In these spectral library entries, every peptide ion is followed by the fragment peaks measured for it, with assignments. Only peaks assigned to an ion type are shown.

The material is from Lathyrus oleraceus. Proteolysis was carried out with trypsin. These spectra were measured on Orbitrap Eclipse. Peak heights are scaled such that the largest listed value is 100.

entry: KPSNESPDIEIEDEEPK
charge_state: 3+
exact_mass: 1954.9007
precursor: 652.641
productMz: [129.102, 130.085, 147.112, 213.087, 215.139, 226.155, 243.134, 244.165, 245.076, 326.171, 355.197, 374.119, 430.206, 484.239, 502.250, 515.208, 556.271, 617.277, 625.295, 643.305, 728.306, 746.320, 855.384, 859.404, 968.467, 970.436, 988.451, 1079.490, 1080.492, 1097.508]
ab: [24, 5, 10, 26, 11, 16, 18, 62, 8, 6, 13, 6, 5, 6, 13, 6, 12, 34, 7, 36, 15, 67, 100, 57, 34, 12, 37, 5, 7, 49]
ann: ["y1-H2O", "y1-NH3", "y1", "internal PD", "internal IE-CO", "b2", "internal IE", "y2", "internal ED", "internal PDI", "y3-H2O", "internal EDE", "y7^2+", "y4-H2O", "y4", "internal PSNES", "b5", "y5", "b6-H2O", "b6", "y6-H2O", "y6", "b8", "y7", "b9", "y8-H2O", "y8", "b10-H2O", "b10-NH3", "b10"]
How sure: secure

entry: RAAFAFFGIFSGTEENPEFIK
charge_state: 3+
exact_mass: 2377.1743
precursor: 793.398
productMz: [120.080, 129.101, 130.085, 147.112, 207.112, 227.102, 235.107, 260.196, 290.149, 352.165, 361.188, 374.171, 406.215, 407.265, 434.727, 517.288, 573.278, 633.361, 636.359, 664.358, 747.403, 783.430, 811.425, 840.449, 858.432, 868.447, 876.446, 953.535, 981.532, 1005.492, 1100.599, 1106.534, 1128.601, 1145.553, 1163.560, 1232.583, 1250.593, 1272.651, 1379.655, 1397.659]
ab: [76, 6, 6, 8, 5, 8, 5, 6, 10, 6, 4, 9, 5, 6, 8, 9, 4, 29, 4, 32, 14, 6, 12, 4, 3, 100, 19, 31, 63, 14, 6, 9, 11, 7, 23, 9, 24, 4, 5, 12]
ann: ["immonium F", "y1-H2O", "y1-NH3", "y1", "internal FS-CO", "internal PE", "internal FS", "y2", "internal AAF", "internal FFG", "internal AAFA", "internal PEF", "b7^2+", "y3", "b8^2+", "b5", "y10-H2O^2+", "y5", "a6", "b6", "y6", "a7", "b7", "a8", "y7-H2O", "b8", "y7", "a9", "b9", "y8", "a10", "y9", "b10", "y10-H2O", "y10", "y11-H2O", "y11", "b12", "y12-H2O", "y12"]
How sure: secure

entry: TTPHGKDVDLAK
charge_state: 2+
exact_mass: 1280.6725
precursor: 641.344
productMz: [110.070, 129.102, 130.086, 147.113, 218.151, 331.235, 491.770, 531.292, 540.299, 632.341, 788.458, 845.480, 951.460, 982.538, 1079.591]
ab: [3, 17, 11, 9, 10, 11, 23, 24, 100, 11, 7, 23, 8, 10, 14]
ann: ["immonium H", "y1-H2O", "y1-NH3", "y1", "y2", "y3", "y9^2+", "y10-H2O^2+", "y10^2+", "precursor-H2O^2+", "y7", "y8", "b9", "y9", "y10"]
How sure: secure